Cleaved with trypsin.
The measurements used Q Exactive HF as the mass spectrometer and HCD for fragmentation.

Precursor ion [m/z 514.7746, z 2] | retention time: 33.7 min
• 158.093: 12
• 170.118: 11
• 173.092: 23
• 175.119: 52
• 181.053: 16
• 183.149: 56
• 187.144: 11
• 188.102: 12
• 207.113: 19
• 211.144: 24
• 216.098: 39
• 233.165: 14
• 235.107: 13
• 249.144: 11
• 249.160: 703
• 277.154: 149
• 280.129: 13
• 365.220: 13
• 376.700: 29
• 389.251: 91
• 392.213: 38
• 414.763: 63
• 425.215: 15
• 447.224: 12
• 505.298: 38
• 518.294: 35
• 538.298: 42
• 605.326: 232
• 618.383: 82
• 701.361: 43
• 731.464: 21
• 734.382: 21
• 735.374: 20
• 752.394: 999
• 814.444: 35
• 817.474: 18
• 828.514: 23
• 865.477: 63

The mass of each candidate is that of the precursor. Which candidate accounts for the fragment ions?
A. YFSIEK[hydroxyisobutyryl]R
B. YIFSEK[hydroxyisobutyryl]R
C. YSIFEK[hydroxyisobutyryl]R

B

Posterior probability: 90%
Peaks accounted for: y5+ at 752.394 | a2+ at 249.160 | y4+ at 605.326 | b2+ at 277.154 | y2+ at 389.251 | y6+ at 865.477 | y1+ at 175.119 | y3+ at 518.294 | y5++ at 376.700 | y5-H2O+ at 734.382 | y5-NH3+ at 735.374 | FS-CO internal at 207.113 | FS internal at 235.107 | y1-NH3+ at 158.093